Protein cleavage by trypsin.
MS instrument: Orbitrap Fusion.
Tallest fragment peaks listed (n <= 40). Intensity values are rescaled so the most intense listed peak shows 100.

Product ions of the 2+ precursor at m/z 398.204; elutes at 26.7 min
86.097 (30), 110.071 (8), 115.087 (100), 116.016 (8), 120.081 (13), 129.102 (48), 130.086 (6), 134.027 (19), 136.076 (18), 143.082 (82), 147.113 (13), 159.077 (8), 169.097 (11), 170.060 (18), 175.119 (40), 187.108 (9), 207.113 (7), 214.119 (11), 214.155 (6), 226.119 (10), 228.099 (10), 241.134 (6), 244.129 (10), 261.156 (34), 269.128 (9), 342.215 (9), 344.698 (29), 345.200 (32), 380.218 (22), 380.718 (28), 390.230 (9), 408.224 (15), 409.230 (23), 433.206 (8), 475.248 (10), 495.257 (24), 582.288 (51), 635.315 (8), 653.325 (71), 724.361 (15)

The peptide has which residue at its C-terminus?
Lysine (K)

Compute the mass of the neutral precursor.
The value is 794.393 Da, the product of (m/z − 1.00728) and 2.

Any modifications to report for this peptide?
No reportable modification.

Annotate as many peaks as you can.
115.09 = a2; 143.08 = b2; 653.33 = y6; 582.29 = y5; 129.10 = y1-H2O; 261.16 = y2; 495.26 = y4; 724.36 = y7; 408.22 = y3; 147.11 = y1; 120.08 = imm. F; 214.12 = b3; 244.13 = y2-NH3; 635.32 = y6-H2O; 159.08 = int AS; 130.09 = y1-NH3

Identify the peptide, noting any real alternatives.
AAASSFNK [0.99]